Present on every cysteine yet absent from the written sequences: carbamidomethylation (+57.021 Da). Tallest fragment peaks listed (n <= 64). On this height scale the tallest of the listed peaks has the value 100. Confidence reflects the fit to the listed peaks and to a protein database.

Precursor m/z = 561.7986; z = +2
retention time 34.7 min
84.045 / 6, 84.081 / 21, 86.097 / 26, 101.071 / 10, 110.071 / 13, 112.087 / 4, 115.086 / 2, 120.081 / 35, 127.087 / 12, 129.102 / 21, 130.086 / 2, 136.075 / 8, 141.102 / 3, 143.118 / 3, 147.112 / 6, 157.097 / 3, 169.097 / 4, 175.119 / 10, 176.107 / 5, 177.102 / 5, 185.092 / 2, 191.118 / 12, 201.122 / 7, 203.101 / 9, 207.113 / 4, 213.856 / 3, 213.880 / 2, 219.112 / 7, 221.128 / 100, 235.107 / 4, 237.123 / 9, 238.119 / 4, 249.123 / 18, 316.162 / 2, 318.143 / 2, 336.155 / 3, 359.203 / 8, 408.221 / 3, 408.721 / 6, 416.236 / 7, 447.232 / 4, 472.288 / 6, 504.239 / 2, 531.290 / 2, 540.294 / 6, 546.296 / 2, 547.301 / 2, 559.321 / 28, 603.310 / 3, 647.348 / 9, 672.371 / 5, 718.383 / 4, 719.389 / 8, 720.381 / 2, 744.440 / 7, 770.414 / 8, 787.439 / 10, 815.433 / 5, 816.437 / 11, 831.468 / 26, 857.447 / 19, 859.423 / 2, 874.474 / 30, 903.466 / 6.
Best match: TFSGK[+43.0058]SIRPS (probable)
Modified residues: carbamylation on K5
Mass error: -0.2 ppm
Intensity explained: 54%
Bonds covered: 6 of 9
From protein: Arp2/3 complex 34 kDa subunit (DPMN_062582, A0A9D4C9Z3)
Protein positions: 299-308
Species: Dreissena polymorpha
Precursor neutral mass: 1121.583 Da
Ion assignments:
ion	m/z
a2	221.128
F immonium	120.081
y8	874.474
y5	559.321
L/I immonium	86.097
y8-NH3	857.447
b2	249.123
y7	787.439
y2	203.101
y7-NH3	770.414
y3	359.203
int. SI	201.122
y4	472.288
b8-NH3	903.466
int. FS	235.107
R-NH3 immonium	112.087
int. FS-CO	207.113
b3	336.155
y2-H2O	185.092
int. SGK[+43.0058]	316.162
b3-H2O	318.143

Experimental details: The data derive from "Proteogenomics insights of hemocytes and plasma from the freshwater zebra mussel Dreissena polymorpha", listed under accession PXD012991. The sample was sourced from Dreissena polymorpha. Proteins were cut into peptides with trypsin. For these measurements the instrument was Q Exactive.